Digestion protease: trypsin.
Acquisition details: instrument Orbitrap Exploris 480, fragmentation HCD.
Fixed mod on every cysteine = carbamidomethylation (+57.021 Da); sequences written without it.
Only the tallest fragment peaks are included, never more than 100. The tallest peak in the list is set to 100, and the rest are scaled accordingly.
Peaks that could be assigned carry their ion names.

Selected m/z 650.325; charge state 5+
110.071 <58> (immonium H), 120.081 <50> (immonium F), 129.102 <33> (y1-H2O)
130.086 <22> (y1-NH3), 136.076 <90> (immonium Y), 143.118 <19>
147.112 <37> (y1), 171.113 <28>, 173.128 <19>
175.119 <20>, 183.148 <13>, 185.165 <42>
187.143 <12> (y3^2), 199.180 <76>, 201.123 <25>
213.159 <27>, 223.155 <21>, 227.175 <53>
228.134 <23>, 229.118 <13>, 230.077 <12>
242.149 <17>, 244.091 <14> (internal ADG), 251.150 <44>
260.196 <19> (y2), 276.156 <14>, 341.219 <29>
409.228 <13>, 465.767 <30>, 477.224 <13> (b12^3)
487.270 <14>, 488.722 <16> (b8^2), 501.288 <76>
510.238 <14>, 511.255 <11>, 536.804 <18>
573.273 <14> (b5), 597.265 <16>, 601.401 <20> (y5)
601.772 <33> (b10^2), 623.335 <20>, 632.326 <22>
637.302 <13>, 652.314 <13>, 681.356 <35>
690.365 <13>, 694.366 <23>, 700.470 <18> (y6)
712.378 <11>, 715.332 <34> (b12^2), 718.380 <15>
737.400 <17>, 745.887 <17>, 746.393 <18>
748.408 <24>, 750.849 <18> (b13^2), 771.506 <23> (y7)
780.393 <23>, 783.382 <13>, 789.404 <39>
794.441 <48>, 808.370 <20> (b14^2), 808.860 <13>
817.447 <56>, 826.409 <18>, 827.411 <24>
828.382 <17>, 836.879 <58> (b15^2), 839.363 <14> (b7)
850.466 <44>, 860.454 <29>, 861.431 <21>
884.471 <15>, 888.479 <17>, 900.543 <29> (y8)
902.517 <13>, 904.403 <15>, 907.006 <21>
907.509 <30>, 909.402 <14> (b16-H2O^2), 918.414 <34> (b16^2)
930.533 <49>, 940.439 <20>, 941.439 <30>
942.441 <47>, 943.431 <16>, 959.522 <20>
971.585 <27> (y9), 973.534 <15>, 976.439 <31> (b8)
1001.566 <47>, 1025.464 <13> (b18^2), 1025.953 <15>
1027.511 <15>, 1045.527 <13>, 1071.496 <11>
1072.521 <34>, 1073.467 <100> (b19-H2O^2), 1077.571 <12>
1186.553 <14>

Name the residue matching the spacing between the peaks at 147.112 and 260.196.
A residue mass of 113.084, that of leucine or isoleucine (L/I), matches the observed gap of 113.084.

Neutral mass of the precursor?
Using (m/z − 1.00728) × 5, the mass is 3246.589 Da.

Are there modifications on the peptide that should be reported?
Negative.

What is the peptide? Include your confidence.
FRPGDEHHPEVQADGYVDNLAEAVDLLLK
Assignment confidence: high
Other possibilities: none close

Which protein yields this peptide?
Phospholysine phosphohistidine inorganic pyrophosphate phosphatase (Lhpp, Q9D7I5), residues 238 to 266.

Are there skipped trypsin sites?
None were missed.